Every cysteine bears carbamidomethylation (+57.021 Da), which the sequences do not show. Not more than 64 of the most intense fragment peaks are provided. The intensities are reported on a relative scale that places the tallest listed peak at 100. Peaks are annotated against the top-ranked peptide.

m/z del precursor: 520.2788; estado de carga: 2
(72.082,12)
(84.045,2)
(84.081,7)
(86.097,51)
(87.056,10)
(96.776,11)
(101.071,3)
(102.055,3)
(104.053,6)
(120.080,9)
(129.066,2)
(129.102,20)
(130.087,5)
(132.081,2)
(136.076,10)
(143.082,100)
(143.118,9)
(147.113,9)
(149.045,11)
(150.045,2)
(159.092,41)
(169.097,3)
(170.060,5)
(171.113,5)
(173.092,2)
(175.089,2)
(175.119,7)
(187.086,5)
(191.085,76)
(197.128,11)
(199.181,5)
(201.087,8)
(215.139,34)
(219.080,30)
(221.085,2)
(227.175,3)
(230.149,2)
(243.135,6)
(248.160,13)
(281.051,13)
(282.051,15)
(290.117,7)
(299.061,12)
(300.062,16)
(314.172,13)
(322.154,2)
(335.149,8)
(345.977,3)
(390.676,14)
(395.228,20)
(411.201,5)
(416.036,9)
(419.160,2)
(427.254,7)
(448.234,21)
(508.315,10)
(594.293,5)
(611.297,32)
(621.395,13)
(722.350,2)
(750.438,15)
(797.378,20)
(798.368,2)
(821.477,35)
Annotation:
mz,ion
147.113,y1 +K
248.160,y2 +T
395.228,y3 +F
508.315,y4 +I
621.395,y5 +I
750.438,y6 +E
821.477,y7 +A
219.080,b2 +SM
290.117,b3 +A
419.160,b4 +E
129.102,y1-H2O
130.087,y1-NH3
230.149,y2-H2O
191.085,a2
314.172,internal AEI
427.254,internal AEII
84.045,imm(E-H2O)
84.081,imm(K-NH3)
86.097,imm(L/I)
102.055,imm(E)
104.053,imm(M)
120.080,imm(F)
Peptide: SMAEIIFTK [0.99]
Molecular formula: C47H78N10O14S; Calculated monoisotopic mass: 1038.5420 Da; Backbone bonds with an ion: 7 of 8; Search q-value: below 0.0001; Protein match: Cysteine desulfurase SufS (sufS, O32164); Residues: 82-90; Organism: Bacillus subtilis; Observed mass: 1038.543 Da

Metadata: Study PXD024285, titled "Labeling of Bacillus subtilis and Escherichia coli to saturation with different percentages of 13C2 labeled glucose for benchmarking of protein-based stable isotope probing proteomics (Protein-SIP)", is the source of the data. Species listed for the study: Escherichia coli and Bacillus subtilis subsp. subtilis 6051-HGW. Conditions of this sample: strain: ATCC 6051; material: cells; medium: Bacillus minimal medium with glucose; treatment: glucose-2-13C labeling; dose: 0% 13C2 glucose (natural abundance). Cleavage enzyme: trypsin. Acquisition details: instrument Q Exactive Plus, fragmentation HCD.